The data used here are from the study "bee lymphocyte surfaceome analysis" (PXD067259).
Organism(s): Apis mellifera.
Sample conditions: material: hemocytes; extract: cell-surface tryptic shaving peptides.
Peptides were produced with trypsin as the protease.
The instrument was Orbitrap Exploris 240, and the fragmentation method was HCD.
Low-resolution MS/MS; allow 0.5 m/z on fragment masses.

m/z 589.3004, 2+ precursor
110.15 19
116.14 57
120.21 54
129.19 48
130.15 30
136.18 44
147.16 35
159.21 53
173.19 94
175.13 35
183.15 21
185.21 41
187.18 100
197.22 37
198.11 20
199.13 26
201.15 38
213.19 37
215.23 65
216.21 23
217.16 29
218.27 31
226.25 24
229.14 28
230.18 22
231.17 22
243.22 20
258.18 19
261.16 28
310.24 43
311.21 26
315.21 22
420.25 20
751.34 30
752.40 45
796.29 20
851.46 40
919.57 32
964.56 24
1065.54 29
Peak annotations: y1 +K at 147.16; y2 +A at 218.27; y4 +SD at 420.25; y7 +SDE at 751.34; b2 +IT at 215.23; y1-H2O at 129.19; y3-H2O at 315.21; b2-H2O at 197.22; b3-H2O at 310.24; a2 at 187.18
Likeliest peptide: ITLVSDESDAK
Match probability: 0.99
Formula: C49H84N12O21 | Calculated mass: 1176.5874 Da | Mass error: -1.0 ppm | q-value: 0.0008 | Order not fixed by the main ion series: I1-T2, L3-V4, S5-E7, S8-D9